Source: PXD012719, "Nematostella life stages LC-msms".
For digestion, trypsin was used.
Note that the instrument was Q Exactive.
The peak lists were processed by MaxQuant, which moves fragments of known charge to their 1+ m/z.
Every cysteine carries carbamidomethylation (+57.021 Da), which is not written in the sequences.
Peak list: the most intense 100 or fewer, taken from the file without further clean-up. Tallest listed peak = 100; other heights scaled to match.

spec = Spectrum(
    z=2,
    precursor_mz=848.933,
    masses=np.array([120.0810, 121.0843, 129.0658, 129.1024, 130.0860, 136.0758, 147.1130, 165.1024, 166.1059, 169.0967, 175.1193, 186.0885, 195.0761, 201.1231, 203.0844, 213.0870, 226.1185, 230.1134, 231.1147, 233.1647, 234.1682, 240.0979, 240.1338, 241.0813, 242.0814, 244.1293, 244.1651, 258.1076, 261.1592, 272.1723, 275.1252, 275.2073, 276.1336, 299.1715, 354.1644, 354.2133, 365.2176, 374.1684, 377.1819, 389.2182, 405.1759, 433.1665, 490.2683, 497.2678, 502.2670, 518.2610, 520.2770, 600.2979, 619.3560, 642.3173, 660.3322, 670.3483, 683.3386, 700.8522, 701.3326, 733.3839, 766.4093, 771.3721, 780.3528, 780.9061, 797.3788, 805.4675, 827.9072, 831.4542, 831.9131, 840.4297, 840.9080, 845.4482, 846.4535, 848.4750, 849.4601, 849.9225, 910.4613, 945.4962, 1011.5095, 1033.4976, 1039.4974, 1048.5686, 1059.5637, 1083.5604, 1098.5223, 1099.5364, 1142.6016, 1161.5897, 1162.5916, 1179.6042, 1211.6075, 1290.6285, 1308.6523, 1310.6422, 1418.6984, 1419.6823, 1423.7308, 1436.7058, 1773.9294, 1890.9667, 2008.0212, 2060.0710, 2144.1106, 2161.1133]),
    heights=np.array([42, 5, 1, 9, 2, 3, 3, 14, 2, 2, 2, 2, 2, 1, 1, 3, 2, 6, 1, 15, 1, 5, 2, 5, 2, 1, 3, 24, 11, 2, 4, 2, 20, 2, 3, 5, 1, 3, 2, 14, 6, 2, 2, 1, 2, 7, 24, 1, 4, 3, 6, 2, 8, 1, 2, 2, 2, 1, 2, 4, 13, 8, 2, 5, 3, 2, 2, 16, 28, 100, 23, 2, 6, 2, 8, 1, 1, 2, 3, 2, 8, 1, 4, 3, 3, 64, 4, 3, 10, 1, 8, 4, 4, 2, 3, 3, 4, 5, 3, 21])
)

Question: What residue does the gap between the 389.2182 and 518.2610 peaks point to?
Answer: The match is glutamate (E): gap 129.0428, residue mass 129.0426.

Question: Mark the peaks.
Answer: 1179.60 y10; 120.08 immonium F; 520.28 y4; 258.11 int(QE); 276.13 int(FQ); 233.16 a2; 389.22 b3; 797.38 y6; 261.16 b2; 1308.65 y11; 129.10 y1-H2O; 683.34 y5; 1011.51 y8; 1418.70 y12-H2O; 518.26 b4; 230.11 int(QE-CO); 660.33 int(PATINY); 405.18 int(FQE); 910.46 y7; 121.08 immonium F iso1; 240.10 int(QE-H2O); 1419.68 y12-NH3; 1290.63 y11-H2O; 136.08 immonium Y; 147.11 y1; 374.17 int(PFE); 1161.59 y10-H2O; 1162.59 y10-H2O iso1; 490.27 a4; 780.35 y6-NH3; 502.27 y4-H2O; 1436.71 y12; 130.09 y1-NH3; 169.10 int(PA); 497.27 int(PATIN); 234.17 a2 iso1; 231.11 int(QE-CO) iso1

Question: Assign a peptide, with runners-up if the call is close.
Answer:
1. LFQEPATINYPFEK (99%)

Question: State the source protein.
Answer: 4Fe-4S ferredoxin-type domain-containing protein (NEMVEDRAFT_v1g111058, A7SAJ7), residues 47 to 60.

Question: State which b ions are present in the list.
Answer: b2, b3 and b4.

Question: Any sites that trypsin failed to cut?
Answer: The peptide contains none.

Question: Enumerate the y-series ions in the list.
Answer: y1, y4, y5, y6, y7, y8, y10, y11 and y12.